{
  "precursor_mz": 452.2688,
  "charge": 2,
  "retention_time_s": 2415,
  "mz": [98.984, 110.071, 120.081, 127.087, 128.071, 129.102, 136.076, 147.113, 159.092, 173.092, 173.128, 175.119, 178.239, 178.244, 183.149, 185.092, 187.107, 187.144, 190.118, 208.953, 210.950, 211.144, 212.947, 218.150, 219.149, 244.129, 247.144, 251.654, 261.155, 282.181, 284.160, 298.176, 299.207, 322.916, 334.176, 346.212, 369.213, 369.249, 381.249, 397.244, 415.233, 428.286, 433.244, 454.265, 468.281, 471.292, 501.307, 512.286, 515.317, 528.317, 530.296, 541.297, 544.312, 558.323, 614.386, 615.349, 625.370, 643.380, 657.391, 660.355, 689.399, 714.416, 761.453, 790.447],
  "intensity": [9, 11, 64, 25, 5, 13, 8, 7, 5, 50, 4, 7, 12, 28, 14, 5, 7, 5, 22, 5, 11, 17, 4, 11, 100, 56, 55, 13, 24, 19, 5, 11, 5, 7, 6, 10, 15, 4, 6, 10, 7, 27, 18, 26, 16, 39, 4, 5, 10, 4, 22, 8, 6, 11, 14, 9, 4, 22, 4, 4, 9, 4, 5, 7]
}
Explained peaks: nothing assigned
Putative peptide: unknown

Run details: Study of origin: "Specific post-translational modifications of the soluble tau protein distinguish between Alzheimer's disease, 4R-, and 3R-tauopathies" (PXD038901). organism=Homo sapiens. Conditions of this sample: material: post mortem brain cortex. enzyme=trypsin. The mass spectrometer used was Orbitrap Fusion Lumos, with HCD as the fragmentation method.